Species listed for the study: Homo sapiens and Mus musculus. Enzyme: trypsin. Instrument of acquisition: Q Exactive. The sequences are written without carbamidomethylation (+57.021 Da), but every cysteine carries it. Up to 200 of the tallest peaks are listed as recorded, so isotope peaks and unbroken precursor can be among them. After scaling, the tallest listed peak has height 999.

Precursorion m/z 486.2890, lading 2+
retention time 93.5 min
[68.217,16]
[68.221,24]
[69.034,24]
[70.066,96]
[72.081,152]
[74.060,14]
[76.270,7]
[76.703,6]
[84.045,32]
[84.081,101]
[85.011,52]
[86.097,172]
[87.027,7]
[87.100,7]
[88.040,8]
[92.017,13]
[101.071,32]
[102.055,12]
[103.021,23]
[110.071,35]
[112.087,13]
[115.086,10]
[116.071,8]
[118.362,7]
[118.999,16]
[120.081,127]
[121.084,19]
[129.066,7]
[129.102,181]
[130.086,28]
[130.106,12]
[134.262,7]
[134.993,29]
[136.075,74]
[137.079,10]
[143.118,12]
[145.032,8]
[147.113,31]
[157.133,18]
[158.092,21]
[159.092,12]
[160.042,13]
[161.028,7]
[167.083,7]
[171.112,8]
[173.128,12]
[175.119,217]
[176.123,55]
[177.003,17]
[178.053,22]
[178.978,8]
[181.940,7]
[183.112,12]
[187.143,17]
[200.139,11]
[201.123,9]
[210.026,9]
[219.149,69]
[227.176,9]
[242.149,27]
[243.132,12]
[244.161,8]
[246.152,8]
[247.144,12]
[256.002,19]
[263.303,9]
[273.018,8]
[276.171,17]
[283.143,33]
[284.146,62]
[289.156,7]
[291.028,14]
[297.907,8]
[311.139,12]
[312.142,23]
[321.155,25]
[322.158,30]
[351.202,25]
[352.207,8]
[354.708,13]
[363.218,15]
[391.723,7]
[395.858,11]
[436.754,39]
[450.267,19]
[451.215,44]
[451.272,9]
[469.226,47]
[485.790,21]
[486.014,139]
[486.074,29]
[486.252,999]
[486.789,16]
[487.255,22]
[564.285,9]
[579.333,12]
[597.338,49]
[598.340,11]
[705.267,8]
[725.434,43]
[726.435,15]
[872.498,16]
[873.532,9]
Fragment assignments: y1 +K 147.113 | y3 +GF 351.202 | y4 +V 450.267 | y5 +F 597.338 | y6 +K 725.434 | y6^2 363.218 | y7 +F 872.498 | y7^2 436.754 | b2 +VF 247.144 | y1-H2O 129.102 | y1-NH3 130.086 | y2-H2O 276.171 | y6-NH3^2 354.708 | a2 219.149 | V immonium 72.081 | K-NH3 immonium 84.081 | F immonium 120.081 | F immonium iso1 121.084 | y1-H2O iso1 130.106 | y3 iso1 352.207 | y4 iso1 451.272 | y5 iso1 598.340 | y6 iso1 726.435
Peptide call: VFKFVGFK - firm, 99%
Modified residues: none; Chemical formula: C51H74N10O9; Monoisotopic mass: 970.5640 Da; Bond coverage: 6 of 7